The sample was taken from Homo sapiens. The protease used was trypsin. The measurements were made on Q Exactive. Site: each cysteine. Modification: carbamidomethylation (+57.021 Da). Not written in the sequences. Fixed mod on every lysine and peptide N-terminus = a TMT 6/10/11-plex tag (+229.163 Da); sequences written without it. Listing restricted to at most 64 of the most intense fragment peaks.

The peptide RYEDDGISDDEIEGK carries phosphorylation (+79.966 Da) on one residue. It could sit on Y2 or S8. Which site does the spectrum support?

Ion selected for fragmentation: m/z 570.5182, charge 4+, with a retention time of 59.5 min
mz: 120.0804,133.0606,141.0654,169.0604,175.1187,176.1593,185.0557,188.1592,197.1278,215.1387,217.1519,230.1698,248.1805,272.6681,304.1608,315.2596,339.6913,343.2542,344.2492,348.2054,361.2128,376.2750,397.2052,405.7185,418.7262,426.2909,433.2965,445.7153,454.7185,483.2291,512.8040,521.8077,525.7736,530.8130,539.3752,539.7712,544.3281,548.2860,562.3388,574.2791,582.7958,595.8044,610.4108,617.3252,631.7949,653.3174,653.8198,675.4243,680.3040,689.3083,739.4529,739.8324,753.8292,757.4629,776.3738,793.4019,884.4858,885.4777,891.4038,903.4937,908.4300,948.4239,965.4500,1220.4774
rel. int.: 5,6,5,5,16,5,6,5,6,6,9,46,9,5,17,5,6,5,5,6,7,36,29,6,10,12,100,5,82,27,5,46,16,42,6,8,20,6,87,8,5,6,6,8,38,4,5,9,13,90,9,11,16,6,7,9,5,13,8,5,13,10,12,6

Site: S8. Peptide: RYEDDGIS[+79.9663]DDEIEGK. Looking at b4(2+) at 397.2052, b5(2+) at 454.7185 and b6(2+) at 483.2291, the match is with S8, not with Y2.

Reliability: almost certain
Identified fragments: 217.1519 is y2(2+) | 230.1698 is cleaved tag | 272.6681 is y3-18(2+) | 339.6913 is b3(2+) | 376.2750 is y1 | 397.2052 is b4(2+) | 433.2965 is y2 | 445.7153 is b5-18(2+) | 454.7185 is b5(2+) | 483.2291 is b6(2+) | 539.7712 is b7(2+) | 544.3281 is y3-18 | 562.3388 is y3 | 574.2791 is b8-98(2+) | 631.7949 is b9-98(2+) | 675.4243 is y4 | 689.3083 is b10-98(2+) | 753.8292 is b11-98(2+) | 776.3738 is b4-17 | 793.4019 is b4 | 891.4038 is b5-17 | 908.4300 is b5 | 948.4239 is b6-17 | 965.4500 is b6